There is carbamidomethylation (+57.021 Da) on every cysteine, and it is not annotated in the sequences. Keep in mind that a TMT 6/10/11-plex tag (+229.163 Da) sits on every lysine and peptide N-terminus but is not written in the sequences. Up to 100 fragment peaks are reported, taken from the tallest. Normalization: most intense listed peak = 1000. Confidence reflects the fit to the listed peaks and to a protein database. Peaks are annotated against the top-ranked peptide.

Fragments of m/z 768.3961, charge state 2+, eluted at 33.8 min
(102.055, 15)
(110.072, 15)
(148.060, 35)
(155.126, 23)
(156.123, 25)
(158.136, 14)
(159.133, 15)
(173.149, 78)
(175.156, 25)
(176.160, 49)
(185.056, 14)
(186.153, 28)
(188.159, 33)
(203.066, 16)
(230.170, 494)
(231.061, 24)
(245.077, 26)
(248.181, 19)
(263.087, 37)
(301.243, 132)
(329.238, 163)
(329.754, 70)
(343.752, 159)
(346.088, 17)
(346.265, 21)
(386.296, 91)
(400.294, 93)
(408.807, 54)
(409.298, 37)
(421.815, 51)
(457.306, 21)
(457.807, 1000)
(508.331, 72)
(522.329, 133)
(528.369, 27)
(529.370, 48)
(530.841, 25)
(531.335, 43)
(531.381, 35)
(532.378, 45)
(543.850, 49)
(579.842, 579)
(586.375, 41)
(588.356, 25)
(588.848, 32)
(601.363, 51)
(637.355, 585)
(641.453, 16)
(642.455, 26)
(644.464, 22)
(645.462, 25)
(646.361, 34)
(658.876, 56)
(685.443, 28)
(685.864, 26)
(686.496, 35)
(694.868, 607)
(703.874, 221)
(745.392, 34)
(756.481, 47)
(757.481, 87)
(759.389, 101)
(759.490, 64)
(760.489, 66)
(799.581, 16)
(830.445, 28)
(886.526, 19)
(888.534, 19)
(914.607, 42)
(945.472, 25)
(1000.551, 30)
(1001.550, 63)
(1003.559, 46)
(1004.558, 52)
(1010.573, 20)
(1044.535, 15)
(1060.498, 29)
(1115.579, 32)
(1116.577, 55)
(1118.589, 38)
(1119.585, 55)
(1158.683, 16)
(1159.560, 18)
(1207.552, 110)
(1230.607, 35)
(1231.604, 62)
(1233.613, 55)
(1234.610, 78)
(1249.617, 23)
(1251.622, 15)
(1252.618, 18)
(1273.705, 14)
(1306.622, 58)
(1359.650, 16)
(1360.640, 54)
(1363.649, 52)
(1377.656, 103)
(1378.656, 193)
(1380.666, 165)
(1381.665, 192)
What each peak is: 148.06 = y_1, 263.09 = y_2, 1207.55 = y_8, 329.24 = b_1, 686.50 = b_2, 799.58 = b_3, 914.61 = b_4, 457.81 = b_4(2+), 522.33 = b_5(2+), 1158.68 = b_6, 579.84 = b_6(2+), 1273.71 = b_7, 637.36 = b_7(2+), 694.87 = b_8(2+), 245.08 = y_2-18, 685.86 = b_8-18(2+), 301.24 = a_1, 759.39 = p-18(2+), 203.07 = internal-DD-28, 231.06 = internal-DD, 346.09 = internal-DDD, 586.38 = internal-KLD, 102.06 = immonium E, 230.17 = tag ion
Top hit: VKLDEDDDE
Conf.: 0.99
PTMs: only the fixed ones
Elemental formula: C59[13C]8H108N12[15N]2O26
Theoretical neutral mass: 1534.7768 Da
Error: +0.5 ppm
Source protein: Nucleophosmin (Npm1, P13084)
Protein's organism: Rattus norvegicus
Neutral mass: 1534.778 Da
Residues the ladder does not order: none

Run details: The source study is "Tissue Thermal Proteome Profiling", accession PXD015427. The sample under study is from Rattus norvegicus. Peptides were produced with trypsin as the protease. Measured on Q Exactive (HCD).